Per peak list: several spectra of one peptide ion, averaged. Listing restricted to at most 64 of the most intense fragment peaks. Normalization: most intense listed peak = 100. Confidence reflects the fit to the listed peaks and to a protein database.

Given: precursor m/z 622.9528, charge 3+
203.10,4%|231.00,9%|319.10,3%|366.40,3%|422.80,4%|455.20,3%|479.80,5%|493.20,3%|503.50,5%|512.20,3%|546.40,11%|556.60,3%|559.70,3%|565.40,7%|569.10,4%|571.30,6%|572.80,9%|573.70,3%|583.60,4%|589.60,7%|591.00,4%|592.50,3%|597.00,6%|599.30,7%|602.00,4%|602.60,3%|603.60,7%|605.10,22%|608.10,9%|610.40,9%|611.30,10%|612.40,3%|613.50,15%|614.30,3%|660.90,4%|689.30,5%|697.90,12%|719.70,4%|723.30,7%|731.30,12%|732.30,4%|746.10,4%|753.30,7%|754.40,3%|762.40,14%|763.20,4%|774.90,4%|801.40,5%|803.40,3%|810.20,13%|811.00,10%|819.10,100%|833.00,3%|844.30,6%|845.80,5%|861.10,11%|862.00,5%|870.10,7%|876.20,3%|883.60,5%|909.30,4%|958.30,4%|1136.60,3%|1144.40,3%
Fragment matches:
mz,ion
203.10,a2
231.00,b2
319.10,y3
422.80,y7 2+
479.80,y8 2+
512.20,b8 2+
546.40,y13 3+
571.30,y5
572.80,y9 2+
610.40,b5
723.30,b6
731.30,y6
732.30,y6 isotope
762.40,y12 2+
774.90,b12 2+
803.40,b13 2+
810.20,y13-H2O 2+ or y13-NH3 2+
819.10,y13 2+
844.30,y7
861.10,b14 2+
883.60,y14 2+
909.30,b7
958.30,y8
1136.60,b9
1144.40,y9
Plausible peptides:
* TELEHIWNLC(+57.02)DHGDK | confident
PTMs: carbamidomethylation on C10; Monoisotopic mass: 1865.8366 Da; Cleavages seen: 12 of 14; Protein match: Actin cytoskeleton-regulatory complex protein pan1 (pan1, Q10172); Residues: 857-871; Order not fixed by the main ion series: E4-H5, D11-H12

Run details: Source organism: Schizosaccharomyces pombe. Fragmented by CID. Low-resolution MS/MS; allow 0.5 m/z on fragment masses.